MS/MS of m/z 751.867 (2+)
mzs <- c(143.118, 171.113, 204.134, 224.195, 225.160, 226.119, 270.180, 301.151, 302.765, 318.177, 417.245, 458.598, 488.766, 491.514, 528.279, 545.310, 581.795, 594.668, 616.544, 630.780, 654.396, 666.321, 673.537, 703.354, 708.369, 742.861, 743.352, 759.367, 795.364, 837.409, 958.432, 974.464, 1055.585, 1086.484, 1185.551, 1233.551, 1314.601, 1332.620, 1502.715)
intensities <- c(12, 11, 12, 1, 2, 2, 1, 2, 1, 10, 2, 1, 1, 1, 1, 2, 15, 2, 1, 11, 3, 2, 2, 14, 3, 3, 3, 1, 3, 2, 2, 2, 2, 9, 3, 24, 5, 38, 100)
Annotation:
- a2, 143.118
- b2, 171.113
- y2, 204.134
- b3, 270.180
- y3-NH3, 301.151
- y3, 318.177
- y4, 417.245
- y5-NH3, 528.279
- y5, 545.310
- b7, 666.321
- y6, 708.369
- p-H2O++, 742.861
- p-NH3++, 743.352
- b8, 795.364
- y7, 837.409
- b9, 958.432
- y8, 974.464
- b10, 1086.484
- b11, 1185.551
- y11, 1233.551
- y12-H2O, 1314.601
- y12, 1332.620
- p, 1502.715
Candidate: AVVGSDHEYQVNGK, probability 0.99
Chemical formula: C64H99N19O23
Explained intensity: 80%
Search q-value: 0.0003
Source protein: Septin-9 (Septin9, Q80UG5)
Protein's organism: Mus musculus
Neutral mass: 1501.719 Da

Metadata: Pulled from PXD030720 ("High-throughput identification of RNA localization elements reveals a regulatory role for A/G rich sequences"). Sample: Mus musculus. Recorded for this sample: material: RNA pull-down eluate from differentiated neuronal cell lysate; extract: desthiobiotinylated RNA affinity purification. The digesting enzyme was trypsin. Recorded on Q Exactive HF. The software merged each recognised isotope cluster into one peak at charge 1.